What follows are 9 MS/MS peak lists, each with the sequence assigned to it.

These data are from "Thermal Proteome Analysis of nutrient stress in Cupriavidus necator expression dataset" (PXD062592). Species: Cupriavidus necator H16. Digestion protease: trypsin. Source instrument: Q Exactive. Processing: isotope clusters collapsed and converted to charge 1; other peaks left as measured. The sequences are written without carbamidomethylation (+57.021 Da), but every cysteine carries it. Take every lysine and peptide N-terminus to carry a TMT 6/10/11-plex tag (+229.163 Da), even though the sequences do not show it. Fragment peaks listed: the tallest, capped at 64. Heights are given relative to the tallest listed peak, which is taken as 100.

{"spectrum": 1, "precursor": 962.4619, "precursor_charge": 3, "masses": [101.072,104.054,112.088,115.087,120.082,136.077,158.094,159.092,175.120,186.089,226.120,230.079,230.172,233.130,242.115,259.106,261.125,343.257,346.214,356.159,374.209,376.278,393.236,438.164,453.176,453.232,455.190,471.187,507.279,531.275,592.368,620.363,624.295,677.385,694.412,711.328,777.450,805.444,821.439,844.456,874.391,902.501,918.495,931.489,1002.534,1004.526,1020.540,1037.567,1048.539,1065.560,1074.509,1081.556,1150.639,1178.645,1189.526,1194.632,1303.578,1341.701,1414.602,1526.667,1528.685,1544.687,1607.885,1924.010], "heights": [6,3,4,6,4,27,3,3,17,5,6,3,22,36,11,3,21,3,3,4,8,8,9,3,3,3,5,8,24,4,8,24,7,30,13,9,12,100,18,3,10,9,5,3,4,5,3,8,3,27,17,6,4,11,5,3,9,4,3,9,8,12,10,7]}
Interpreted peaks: Q immonium at 101.07; M immonium at 104.05; R-NH3 immonium at 112.09; F immonium at 120.08; Y immonium at 136.08; y1-NH3 at 158.09; y1 at 175.12; int(GQ) at 186.09; int(QP) at 226.12; int(ND) at 230.08; cleaved tag at 230.17; int(PY-CO) at 233.13; int(P[+15.9949]Q) at 242.12; int(SGN) at 259.11; int(PY) at 261.13; int(P[+15.9949]QN) at 356.16; int(PYI) at 374.21; b1 at 393.24; y3 at 453.23; int(P[+15.9949]QND) at 471.19; b2 at 507.28; a3 at 592.37; b3 at 620.36; y5 at 624.30; b4 at 677.39; y6 at 711.33; a5 at 777.45; b5 at 805.44; y7 at 874.39; b6 at 902.50; a7 at 1037.57; b7-NH3 at 1048.54; b7 at 1065.56; y9 at 1074.51; b8 at 1178.65; y10 at 1189.53; y11 at 1303.58; b9 at 1341.70; y12-NH3 at 1414.60; y13-H2O at 1526.67; y13 at 1544.69
Peptide: YNIGQPYIYP[+15.9949]QNDLSYSGNFMR
Chance of being right: 99%
Modifications: oxidation on P10 | Error: -1.9 ppm | Bonds covered: 17 of 21 | Protein match: Citrate synthase (cisY, Q0K8G2) | Order taken from the database: P10-Q11, L14-S15, G18-N19, F20-M21

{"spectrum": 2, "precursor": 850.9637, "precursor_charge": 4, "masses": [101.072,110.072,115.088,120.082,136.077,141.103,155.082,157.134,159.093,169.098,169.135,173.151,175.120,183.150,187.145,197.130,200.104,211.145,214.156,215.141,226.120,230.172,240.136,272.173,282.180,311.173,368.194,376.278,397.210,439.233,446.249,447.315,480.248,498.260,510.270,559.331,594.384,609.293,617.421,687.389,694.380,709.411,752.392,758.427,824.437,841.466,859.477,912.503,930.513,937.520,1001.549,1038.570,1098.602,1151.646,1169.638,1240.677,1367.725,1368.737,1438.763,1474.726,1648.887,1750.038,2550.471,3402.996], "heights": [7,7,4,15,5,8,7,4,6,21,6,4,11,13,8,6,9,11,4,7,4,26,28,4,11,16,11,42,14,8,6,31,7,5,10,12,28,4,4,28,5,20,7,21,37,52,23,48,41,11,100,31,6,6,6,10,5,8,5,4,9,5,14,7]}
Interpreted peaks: Q immonium at 101.07; F immonium at 120.08; int(AP-CO) at 141.10; int(AP) at 169.10; int(PI-CO) at 183.15; int(TI-CO) at 187.15; int(TI-H2O) at 197.13; int(QA) at 200.10; int(PI) at 211.15; int(TI) at 215.14; cleaved tag at 230.17; int(AAP) at 240.14; int(PIA) at 282.18; int(AAPA) at 311.17; int(PAAAG) at 368.19; y1 at 376.28; int(PIAD) at 397.21; int(PAAAGA) at 439.23; b2 at 446.25; y2 at 447.32; int(PIADT) at 498.26; b3 at 559.33; y3 at 594.38; b4 at 687.39; y4 at 709.41; b5 at 758.43; y5 at 824.44; b6-H2O at 841.47; b6 at 859.48; b7-H2O at 912.50; b7 at 930.51; y6 at 937.52; b8 at 1001.55; y7 at 1038.57; b9 at 1098.60; y8 at 1151.65; b10 at 1169.64; b11 at 1240.68; y10 at 1367.73; b13 at 1368.74; y11 at 1438.76
Peptide: ESLQATAAPAAAGAAIEPIADTITIDDFAK
Chance of being right: 99%
Modifications: only the fixed ones | Error: +2.3 ppm | Bonds covered: 21 of 29 | Protein match: Methionine--tRNA ligase (metG, Q0K7K0) | Order taken from the database: E1-S2, A12-G13, A14-I19, D21-T22

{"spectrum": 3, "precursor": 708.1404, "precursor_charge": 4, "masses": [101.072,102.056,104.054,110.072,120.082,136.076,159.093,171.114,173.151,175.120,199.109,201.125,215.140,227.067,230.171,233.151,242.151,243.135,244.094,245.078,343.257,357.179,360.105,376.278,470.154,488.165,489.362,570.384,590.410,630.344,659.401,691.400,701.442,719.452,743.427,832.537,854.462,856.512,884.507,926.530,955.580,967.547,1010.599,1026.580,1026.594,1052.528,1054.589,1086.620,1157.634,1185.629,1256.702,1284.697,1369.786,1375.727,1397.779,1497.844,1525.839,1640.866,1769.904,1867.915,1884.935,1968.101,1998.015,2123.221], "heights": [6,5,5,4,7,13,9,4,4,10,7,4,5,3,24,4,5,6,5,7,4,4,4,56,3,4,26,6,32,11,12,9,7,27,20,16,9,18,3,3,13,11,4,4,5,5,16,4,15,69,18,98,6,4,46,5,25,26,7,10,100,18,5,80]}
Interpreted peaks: Q immonium at 101.07; E immonium at 102.06; M immonium at 104.05; int(TI) at 215.14; int(DE-H2O) at 227.07; cleaved tag at 230.17; int(LQ) at 242.15; int(LE) at 243.14; int(QD) at 244.09; int(DE) at 245.08; b1 at 343.26; int(LQD) at 357.18; int(DED) at 360.11; y1 at 376.28; int(QDED) at 488.17; y2 at 489.36; y3 at 590.41; y4-H2O at 701.44; y4 at 719.45; y5 at 832.54; b7 at 926.53; a9 at 1026.59; b9 at 1054.59; a10 at 1157.63; b10 at 1185.63; a11 at 1256.70; b11 at 1284.70; a12 at 1369.79; b12 at 1397.78; a13 at 1497.84; b13 at 1525.84; b14 at 1640.87; b15 at 1769.90; b16-NH3 at 1867.92; b16 at 1884.94; b17 at 1998.02
Peptide: LGRPSGEGAMVLQDEDILETIK
Chance of being right: 99%
Modifications: only the fixed ones | Error: -1.2 ppm | Bonds covered: 15 of 21 | Protein match: DNA-directed RNA polymerase subunit beta (rpoB, Q0K606) | Order taken from the database: G2-E7, G8-A9

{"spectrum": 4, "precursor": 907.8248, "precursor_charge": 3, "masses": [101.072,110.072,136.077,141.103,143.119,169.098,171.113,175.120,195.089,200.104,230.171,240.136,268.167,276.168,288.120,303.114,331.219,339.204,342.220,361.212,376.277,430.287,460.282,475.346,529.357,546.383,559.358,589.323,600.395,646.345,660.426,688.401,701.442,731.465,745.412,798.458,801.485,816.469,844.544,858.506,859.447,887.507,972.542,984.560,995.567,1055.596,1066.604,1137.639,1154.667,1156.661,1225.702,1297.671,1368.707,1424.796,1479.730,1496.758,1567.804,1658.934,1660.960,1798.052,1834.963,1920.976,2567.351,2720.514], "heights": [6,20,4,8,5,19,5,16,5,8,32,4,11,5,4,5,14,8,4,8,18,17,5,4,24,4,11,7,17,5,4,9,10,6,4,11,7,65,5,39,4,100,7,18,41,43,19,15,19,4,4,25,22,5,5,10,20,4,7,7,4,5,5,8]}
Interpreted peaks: Q immonium at 101.07; H immonium at 110.07; int(AP-CO) at 141.10; int(VA-CO) at 143.12; int(AP) at 169.10; int(VA) at 171.11; y1 at 175.12; int(HG) at 195.09; int(AQ) at 200.10; cleaved tag at 230.17; int(APA) at 240.14; int(PAV) at 268.17; y2 at 276.17; int(ATD) at 288.12; int(ACA) at 303.11; b1 at 331.22; int(APAV) at 339.20; b2 at 430.29; b3 at 529.36; y5 at 559.36; b4 at 600.40; y6 at 688.40; b5 at 701.44; b6-H2O at 798.46; y7 at 801.49; b6 at 816.47; y8 at 858.51; b7 at 887.51; b8 at 984.56; y9 at 995.57; b9 at 1055.60; y10 at 1066.60; y11 at 1137.64; b10 at 1154.67; b11 at 1225.70; y12 at 1297.67; y13 at 1368.71; b13 at 1424.80; y14-NH3 at 1479.73; y14 at 1496.76; y15 at 1567.80; y18 at 1834.96; b18 at 1920.98
Peptide: TVVATDAPAVAQACAAHGIEAVLTR
Chance of being right: 99%
Modifications: only the fixed ones | Error: +1.6 ppm | Bonds covered: 22 of 24 | Protein match: 3-deoxy-manno-octulosonate cytidylyltransferase (kdsB, Q0KE19) | Order taken from the database: A21-L23

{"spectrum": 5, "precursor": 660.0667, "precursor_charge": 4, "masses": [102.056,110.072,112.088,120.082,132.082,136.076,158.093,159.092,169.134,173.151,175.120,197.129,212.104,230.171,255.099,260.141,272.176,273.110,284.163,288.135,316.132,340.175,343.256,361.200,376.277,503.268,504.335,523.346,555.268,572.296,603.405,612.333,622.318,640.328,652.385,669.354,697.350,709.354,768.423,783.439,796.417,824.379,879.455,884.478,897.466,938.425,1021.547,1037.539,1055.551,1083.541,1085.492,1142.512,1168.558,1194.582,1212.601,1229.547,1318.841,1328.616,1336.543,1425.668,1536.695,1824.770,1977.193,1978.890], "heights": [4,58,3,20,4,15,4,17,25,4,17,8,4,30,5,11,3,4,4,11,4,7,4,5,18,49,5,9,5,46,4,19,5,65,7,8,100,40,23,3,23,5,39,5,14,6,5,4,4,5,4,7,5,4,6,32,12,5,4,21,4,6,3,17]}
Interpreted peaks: E immonium at 102.06; H immonium at 110.07; R-NH3 immonium at 112.09; F immonium at 120.08; y1-NH3 at 158.09; W immonium at 159.09; int(PV-CO) at 169.13; y1 at 175.12; int(PV) at 197.13; int(PN) at 212.10; cleaved tag at 230.17; int(TW-CO) at 260.14; int(PVS) at 284.16; int(TW) at 288.14; int(WE) at 316.13; b5-H2O++ at 340.18; y2 at 361.20; b3 at 503.27; y4-NH3 at 555.27; y4 at 572.30; a4 at 612.33; b4-H2O at 622.32; b4 at 640.33; a5 at 669.35; b5 at 697.35; y5 at 709.35; a6 at 768.42; b6 at 796.42; y6 at 824.38; b7-H2O at 879.46; b7 at 897.47; y7 at 938.43; a8 at 1055.55; b8 at 1083.54; y8 at 1085.49; y9 at 1142.51; b9-H2O at 1194.58; y10 at 1229.55; y11 at 1328.62; y12 at 1425.67; y13-H2O at 1536.70
Peptide: SADHGVTWEPVSGFNDHPNWR
Chance of being right: 99%
Modifications: only the fixed ones | Error: +0.7 ppm | Bonds covered: 17 of 20 | Protein match: Glycosyl hydrolase (H16_B2250, Q0JYZ2) | Order taken from the database: S1-D3, P18-N19

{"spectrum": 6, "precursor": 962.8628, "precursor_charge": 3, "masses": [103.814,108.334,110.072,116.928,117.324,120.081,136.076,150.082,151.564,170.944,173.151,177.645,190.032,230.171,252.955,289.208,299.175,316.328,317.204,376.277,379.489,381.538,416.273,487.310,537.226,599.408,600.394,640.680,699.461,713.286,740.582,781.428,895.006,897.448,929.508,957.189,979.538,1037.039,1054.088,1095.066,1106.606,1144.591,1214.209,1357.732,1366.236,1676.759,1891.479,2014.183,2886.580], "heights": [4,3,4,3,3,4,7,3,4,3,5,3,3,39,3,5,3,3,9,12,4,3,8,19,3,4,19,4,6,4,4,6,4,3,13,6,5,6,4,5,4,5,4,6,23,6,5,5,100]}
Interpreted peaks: F immonium at 120.08; Y immonium at 136.08; cleaved tag at 230.17; a1 at 289.21; b1 at 317.20; y1 at 376.28; b2 at 416.27; b3 at 487.31; int(KGLA) at 599.41; b4 at 600.39; b5 at 699.46; y4 at 781.43; b14-H2O++ at 895.01; b7 at 929.51; precursor-NH3+++ at 957.19; y14++ at 979.54; y15++ at 1037.04; precursor at 2886.58
Peptide: SVAIVDDATAYGKGLADEFEK
Chance of being right: 90%
Modifications: only the fixed ones | Error: +1.2 ppm | Bonds covered: 9 of 20 | Protein match: ABC-type transporter, periplasmic component: HAAT family (livK2, Q0K7B6) | Order taken from the database: A8-D17, E18-E20

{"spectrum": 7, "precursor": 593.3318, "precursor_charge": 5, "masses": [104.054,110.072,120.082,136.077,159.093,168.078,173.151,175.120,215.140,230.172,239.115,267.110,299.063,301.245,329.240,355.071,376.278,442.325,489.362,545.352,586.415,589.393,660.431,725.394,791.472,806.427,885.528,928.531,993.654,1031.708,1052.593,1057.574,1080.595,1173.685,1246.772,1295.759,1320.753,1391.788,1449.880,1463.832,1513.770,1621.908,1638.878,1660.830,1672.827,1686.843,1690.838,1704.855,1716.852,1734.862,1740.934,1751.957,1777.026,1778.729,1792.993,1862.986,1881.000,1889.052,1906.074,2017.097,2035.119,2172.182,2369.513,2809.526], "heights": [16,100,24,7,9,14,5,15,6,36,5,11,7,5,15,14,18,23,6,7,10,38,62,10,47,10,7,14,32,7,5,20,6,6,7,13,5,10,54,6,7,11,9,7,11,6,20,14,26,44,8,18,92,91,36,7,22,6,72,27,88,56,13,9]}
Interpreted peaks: M immonium at 104.05; H immonium at 110.07; F immonium at 120.08; Y immonium at 136.08; W immonium at 159.09; cleaved tag at 230.17; int(HE-CO) at 239.12; int(HE) at 267.11; a1 at 301.25; b1 at 329.24; y1 at 376.28; b2 at 442.33; b3 at 589.39; b4 at 660.43; b5 at 791.47; b6 at 928.53; y4 at 993.65; b7 at 1057.57; y6-NH3 at 1246.77; y7 at 1449.88; b11 at 1513.77; y10 at 1792.99; y11-NH3 at 1889.05; y11 at 1906.07; y12-H2O at 2017.10; y12 at 2035.12; y13 at 2172.18
Peptide: VLFAMHELNNDWNRPYKK
Chance of being right: 99%
Modifications: only the fixed ones | Error: -1.0 ppm | Bonds covered: 11 of 17 | Protein match: DNA gyrase subunit A (gyrA, Q0KDI5) | Order taken from the database: N9-D11, W12-R14, P15-K17

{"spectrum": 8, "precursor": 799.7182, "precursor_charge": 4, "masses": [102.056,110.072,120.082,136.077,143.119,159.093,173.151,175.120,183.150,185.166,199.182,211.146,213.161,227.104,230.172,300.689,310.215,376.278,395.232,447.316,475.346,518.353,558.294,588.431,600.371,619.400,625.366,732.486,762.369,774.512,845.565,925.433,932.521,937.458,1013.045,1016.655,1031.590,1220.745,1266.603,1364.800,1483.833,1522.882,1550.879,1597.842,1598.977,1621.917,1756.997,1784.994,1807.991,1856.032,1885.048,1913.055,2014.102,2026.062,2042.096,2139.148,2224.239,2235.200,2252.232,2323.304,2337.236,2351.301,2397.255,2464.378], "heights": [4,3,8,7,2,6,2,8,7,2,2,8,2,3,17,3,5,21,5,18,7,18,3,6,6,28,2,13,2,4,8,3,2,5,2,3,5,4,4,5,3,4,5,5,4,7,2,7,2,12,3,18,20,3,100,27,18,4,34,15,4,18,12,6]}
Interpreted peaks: E immonium at 102.06; F immonium at 120.08; int(PL-CO) at 183.15; int(LV-CO) at 185.17; int(PL) at 211.15; int(LV) at 213.16; int(EP) at 227.10; cleaved tag at 230.17; b3++ at 300.69; int(PLV) at 310.22; y1 at 376.28; y2 at 447.32; y3 at 518.35; b3 at 600.37; y4 at 619.40; b9-NH3++ at 625.37; y5 at 732.49; y6 at 845.57; b16-NH3++ at 1013.05; a13 at 1757.00; b13 at 1784.99; b14 at 1856.03; a15 at 1885.05; b15 at 1913.06; a16 at 2014.10; b16 at 2042.10; b17 at 2139.15; a18 at 2224.24; b18-NH3 at 2235.20; b18 at 2252.23; a19 at 2323.30; b19 at 2351.30; b20 at 2464.38
Peptide: RVDLQAPTREEFLAGEPLVILTAAK
Chance of being right: 99%
Modifications: only the fixed ones | Error: +0.1 ppm | Bonds covered: 13 of 24 | Protein match: Pantothenate synthetase (panC, Q0K7I6) | Order taken from the database: R1-D3, L4-L13

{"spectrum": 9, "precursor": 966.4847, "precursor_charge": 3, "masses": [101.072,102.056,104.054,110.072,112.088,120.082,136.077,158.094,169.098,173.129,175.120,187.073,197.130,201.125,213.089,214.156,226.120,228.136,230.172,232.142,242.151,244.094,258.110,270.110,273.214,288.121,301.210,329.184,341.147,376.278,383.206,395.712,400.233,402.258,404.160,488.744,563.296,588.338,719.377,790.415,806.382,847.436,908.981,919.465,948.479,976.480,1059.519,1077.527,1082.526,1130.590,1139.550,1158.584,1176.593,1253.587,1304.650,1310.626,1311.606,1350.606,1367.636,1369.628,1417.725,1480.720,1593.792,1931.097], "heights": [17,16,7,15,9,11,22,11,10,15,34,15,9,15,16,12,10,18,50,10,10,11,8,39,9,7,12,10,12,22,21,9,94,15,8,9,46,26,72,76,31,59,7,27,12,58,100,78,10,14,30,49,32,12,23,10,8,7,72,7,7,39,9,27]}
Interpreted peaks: Q immonium at 101.07; E immonium at 102.06; M immonium at 104.05; R-NH3 immonium at 112.09; Y immonium at 136.08; y1-NH3 at 158.09; int(PA) at 169.10; int(TV-CO) at 173.13; y1 at 175.12; int(GE) at 187.07; int(TV) at 201.13; int(QI-CO) at 214.16; int(PAG) at 226.12; int(VQ) at 228.14; cleaved tag at 230.17; y2 at 232.14; int(QI) at 242.15; int(NE) at 244.09; int(AGE) at 258.11; int(GET-H2O) at 270.11; a1 at 273.21; int(GET) at 288.12; b1 at 301.21; int(TVQ) at 329.18; y4-NH3 at 383.21; y4 at 400.23; b2 at 402.26; y5 at 563.30; b3 at 588.34; b4 at 719.38; b5 at 790.42; y7 at 806.38; b6 at 847.44; y8 at 919.47; a7 at 948.48; b7 at 976.48; b8-H2O at 1059.52; b8 at 1077.53; y9 at 1082.53; y10 at 1139.55; b9-H2O at 1158.58; b9 at 1176.59; y11 at 1253.59; b10 at 1304.65; y12 at 1310.63; y13-NH3 at 1350.61; y13 at 1367.64; b11 at 1417.73; y14 at 1480.72; y15 at 1593.79
Peptide: ATWMAGETVQILGGNGYINEYPAGR
Chance of being right: 99%
Modifications: only the fixed ones | Error: -2.0 ppm | Bonds covered: 22 of 24 | Order taken from the database: N19-E20, P22-A23